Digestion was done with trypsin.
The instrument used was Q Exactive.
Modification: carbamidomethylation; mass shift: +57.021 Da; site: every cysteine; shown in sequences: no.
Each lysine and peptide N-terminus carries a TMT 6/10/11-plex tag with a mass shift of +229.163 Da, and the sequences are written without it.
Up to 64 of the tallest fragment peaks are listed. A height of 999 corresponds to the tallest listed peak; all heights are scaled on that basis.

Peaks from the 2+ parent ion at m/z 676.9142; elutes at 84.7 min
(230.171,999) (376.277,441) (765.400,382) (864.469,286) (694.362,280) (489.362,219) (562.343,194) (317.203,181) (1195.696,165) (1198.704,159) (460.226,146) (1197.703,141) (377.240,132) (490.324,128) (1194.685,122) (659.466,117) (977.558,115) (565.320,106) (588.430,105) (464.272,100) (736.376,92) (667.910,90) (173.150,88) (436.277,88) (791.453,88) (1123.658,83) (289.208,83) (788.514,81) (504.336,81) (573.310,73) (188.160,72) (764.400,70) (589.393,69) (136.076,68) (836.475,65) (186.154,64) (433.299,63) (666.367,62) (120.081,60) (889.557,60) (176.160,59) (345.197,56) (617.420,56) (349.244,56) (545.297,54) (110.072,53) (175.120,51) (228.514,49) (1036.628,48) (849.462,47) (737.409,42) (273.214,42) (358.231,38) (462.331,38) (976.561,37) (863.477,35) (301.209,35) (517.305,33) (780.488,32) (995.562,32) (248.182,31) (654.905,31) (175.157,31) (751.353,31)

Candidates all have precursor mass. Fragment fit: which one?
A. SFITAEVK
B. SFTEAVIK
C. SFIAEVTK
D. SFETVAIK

SFTEAVIK, labeled B. Compare the matched b and y ions: 6 for A, 14 for B, 6 for C and 10 for D.

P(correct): 0.99
Interpreted peaks:
120.08  immonium F
230.17  cleaved tag
289.21  a1
317.20  b1
376.28  y1
436.28  a2
464.27  b2
489.36  y2
565.32  b3
588.43  y3
659.47  y4
666.37  a4
667.91  precursor-H2O^2
694.36  b4
737.41  a5
765.40  b5
788.51  y5
836.48  a6
864.47  b6
889.56  y6
977.56  b7
1036.63  y7